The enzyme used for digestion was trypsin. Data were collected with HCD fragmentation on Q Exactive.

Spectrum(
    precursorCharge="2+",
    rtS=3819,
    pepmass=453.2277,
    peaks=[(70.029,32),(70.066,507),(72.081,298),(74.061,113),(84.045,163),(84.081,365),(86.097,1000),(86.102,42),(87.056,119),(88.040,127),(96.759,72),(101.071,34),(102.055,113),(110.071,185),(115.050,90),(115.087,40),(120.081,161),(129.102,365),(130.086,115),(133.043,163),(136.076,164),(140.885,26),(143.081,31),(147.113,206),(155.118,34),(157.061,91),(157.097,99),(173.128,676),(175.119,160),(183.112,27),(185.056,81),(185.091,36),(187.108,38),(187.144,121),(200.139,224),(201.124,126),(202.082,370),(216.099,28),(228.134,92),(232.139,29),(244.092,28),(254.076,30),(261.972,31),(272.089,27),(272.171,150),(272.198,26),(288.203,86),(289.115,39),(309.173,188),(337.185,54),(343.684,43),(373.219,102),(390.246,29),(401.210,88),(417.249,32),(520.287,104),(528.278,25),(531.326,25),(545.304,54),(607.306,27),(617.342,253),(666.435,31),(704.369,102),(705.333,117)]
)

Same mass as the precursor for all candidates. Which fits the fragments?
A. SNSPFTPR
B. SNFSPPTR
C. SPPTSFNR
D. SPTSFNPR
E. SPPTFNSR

A, peptide SNSPFTPR.

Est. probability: 99%
Assigned peaks:
mz,ion
70.066,imm P
202.082,b2
617.342,y5
309.173,y5^2+
120.081,imm F
175.119,y1
272.171,y2
87.056,imm N
74.061,imm T
520.287,y4
373.219,y3
704.369,y6
185.056,b2-NH3
343.684,y6-H2O^2+
289.115,b3
272.089,b3-NH3